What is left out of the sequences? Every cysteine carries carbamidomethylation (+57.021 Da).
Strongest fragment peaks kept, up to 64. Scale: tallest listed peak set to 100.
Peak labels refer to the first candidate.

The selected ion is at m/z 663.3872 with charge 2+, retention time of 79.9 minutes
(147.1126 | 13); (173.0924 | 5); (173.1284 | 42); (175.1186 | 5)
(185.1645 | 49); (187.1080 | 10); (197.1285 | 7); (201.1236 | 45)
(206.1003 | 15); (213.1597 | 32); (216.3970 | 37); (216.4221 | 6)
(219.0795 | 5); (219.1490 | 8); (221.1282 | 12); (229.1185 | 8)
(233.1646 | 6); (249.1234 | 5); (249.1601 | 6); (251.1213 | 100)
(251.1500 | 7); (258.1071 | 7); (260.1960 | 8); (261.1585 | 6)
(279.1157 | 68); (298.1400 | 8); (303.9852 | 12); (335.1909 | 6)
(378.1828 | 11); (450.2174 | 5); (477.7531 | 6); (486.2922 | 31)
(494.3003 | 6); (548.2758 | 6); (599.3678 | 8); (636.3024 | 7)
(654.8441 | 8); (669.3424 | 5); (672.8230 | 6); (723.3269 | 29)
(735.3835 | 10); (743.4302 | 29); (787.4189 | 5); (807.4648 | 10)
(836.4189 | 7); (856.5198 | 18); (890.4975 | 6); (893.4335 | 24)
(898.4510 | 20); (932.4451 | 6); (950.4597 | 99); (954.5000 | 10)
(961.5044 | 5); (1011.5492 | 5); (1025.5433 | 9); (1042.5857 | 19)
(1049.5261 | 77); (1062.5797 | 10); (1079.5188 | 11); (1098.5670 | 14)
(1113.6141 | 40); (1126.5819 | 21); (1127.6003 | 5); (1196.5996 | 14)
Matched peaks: y1 at 147.1126, y2 at 260.1960, y4 at 486.2922, y7 at 743.4302, y8 at 856.5198, y10 at 1042.5857, y11 at 1113.6141, b2 at 213.1597, y6-NH3²⁺ at 335.1909, y10-NH3 at 1025.5433, a2 at 185.1645, AGE internal at 258.1071
Sequences that fit: {"VIAGELGSLPELK": "99%"}
Mods: none | Mass error: -0.3 ppm | Matched intensity: 23% | Bonds covered: 7 of 12 | Source protein: Leucine--tRNA ligase, cytoplasmic (LARS1, A0A3S5ZPT9) | Protein's organism: Bos taurus
Likely interfering peptide: MFVGGLSWDTSK (2+), giving b2 at 279.1157, b3 at 378.1828, y4 at 450.2174, y5 at 636.3024, y6 at 723.3269, y7 at 836.4189, y8 at 893.4335, y9 at 950.4597, y10 at 1049.5261, y11 at 1196.5996

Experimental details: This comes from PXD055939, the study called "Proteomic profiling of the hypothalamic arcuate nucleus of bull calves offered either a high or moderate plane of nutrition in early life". In terms of species, the sample is from Bos taurus. Conditions of this sample: material: hypothalamic arcuate nucleus. The protein sample was treated with trypsin for digestion. The peptide ions were fragmented by HCD; the mass spectrometer was Q Exactive HF.